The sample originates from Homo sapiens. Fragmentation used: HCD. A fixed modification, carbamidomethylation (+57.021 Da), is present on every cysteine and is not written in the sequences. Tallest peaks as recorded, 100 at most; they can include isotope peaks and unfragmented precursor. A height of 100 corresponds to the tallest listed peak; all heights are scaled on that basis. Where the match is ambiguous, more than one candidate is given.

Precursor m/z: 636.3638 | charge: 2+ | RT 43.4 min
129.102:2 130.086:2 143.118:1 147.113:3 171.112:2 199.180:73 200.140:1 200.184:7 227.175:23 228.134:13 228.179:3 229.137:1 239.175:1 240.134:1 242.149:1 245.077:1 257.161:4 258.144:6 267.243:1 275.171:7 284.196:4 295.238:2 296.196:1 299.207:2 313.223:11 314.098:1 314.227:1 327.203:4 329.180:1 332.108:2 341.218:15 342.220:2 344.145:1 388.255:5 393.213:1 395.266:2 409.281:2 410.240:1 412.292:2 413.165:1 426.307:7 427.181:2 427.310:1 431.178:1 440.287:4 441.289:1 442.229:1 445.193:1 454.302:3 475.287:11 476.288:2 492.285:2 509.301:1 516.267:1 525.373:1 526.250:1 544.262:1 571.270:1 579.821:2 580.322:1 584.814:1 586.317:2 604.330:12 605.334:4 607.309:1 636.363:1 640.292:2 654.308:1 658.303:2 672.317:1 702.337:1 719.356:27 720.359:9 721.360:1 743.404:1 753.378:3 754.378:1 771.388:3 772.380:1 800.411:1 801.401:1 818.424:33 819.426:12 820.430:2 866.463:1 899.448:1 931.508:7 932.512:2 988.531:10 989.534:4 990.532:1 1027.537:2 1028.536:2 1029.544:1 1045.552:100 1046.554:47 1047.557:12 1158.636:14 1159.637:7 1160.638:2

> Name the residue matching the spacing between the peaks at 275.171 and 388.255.
That is a gap of 113.084, so it matches leucine or isoleucine (L/I) (residue mass 113.084).

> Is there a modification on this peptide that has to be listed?
None.

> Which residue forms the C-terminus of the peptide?
Residue: lysine (K).

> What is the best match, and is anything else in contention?
ILGGLVDESIQK, probability 0.99

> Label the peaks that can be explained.
1045.552 [y10], 199.180 [a2], 1046.554 [y10 iso1], 818.424 [y7], 719.356 [y6], 227.175 [b2], 341.218 [b4], 1158.636 [y11], 228.134 [internal LGG], 1047.557 [y10 iso2], 819.426 [y7 iso1], 604.330 [y5], 313.223 [a4], 475.287 [y4], 988.531 [y9], 720.359 [y6 iso1], 1159.637 [y11 iso1], 275.171 [y2], 200.184 [a2 iso1], 931.508 [y8], 426.307 [a5], 258.144 [y2-NH3], 388.255 [y3], 327.203 [internal GGLV], 989.534 [y9 iso1], 284.196 [b3], 257.161 [y2-H2O], 605.334 [y5 iso1], 454.302 [b5], 147.113 [y1], 228.179 [b2 iso1], 476.288 [y4 iso1], 932.512 [y8 iso1], 171.112 [internal LG], 1027.537 [y10-H2O], 820.430 [y7 iso2], 579.821 [y11++], 1028.536 [y10-H2O iso1], 1160.638 [y11 iso2], 342.220 [b4 iso1], 586.317 [y5-H2O], 129.102 [y1-H2O], 332.108 [internal DES], 130.086 [y1-NH3], 721.360 [y6 iso2], 143.118 [internal LG-CO], 314.098 [internal DES-H2O], 427.310 [a5 iso1], 314.227 [a4 iso1], 245.077 [internal DE], 580.322 [y11++ iso1], 344.145 [internal VDE], 866.463 [b9-H2O], 242.149 [internal IQ], 1029.544 [y10-H2O iso2], 800.411 [y7-H2O], 445.193 [internal DESI], 990.532 [y9 iso2], 329.180 [internal SIQ], 229.137 [internal LGG iso1], 636.363 [p++], 431.178 [internal VDES], 801.401 [y7-NH3]

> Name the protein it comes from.
tRNA methyltransferase 10 homolog B (TRMT10B, Q6PF06), residues 229 to 240.

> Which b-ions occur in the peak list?
b2, b3, b4 and b5.

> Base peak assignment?
mz=1045.552; ion=y10; description=the last 10 residues (GGLVDESIQK), charge 1+